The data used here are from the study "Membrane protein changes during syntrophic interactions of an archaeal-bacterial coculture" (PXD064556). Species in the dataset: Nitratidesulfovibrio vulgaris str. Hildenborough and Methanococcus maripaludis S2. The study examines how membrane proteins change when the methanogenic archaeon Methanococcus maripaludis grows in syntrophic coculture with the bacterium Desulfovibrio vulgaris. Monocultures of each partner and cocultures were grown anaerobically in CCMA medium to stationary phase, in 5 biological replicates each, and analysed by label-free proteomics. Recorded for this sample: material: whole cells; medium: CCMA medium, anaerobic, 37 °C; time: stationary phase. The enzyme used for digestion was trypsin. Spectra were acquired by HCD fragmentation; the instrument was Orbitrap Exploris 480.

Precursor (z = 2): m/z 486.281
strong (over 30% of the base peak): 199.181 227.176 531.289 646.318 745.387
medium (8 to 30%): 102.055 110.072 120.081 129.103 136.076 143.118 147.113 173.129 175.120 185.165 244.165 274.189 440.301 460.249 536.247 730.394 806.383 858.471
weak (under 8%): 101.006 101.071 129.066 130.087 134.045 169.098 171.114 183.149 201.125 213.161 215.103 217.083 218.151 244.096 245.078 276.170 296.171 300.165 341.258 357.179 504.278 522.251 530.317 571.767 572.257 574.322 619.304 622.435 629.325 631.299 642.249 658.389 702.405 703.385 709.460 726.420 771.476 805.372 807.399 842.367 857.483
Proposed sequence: LLVDAGEVR
Probability correct: 99%
Runners-up: -
Modified residues: none; Formula: C42H74N12O14; Calculated monoisotopic mass: 970.5447 Da; Explained intensity: 56%; Protein match: Uncharacterized protein (DVU_0306, Q72FA8); Protein's organism: Nitratidesulfovibrio vulgaris; Neutral mass: 970.547 Da
Ion assignments:
- y1, 175.120
- y2, 274.189
- y4, 460.249
- y5, 531.289
- y6, 646.318
- y7, 745.387
- y8, 858.471
- b2, 227.176
- a2, 199.181
- internal-AG-CO, 101.071
- internal-AG, 129.066
- internal-LV-CO, 185.165
- internal-LV, 213.161
- internal-VD, 215.103
- internal-DAG, 244.096
- internal-AGEV, 357.179
- imm E, 102.055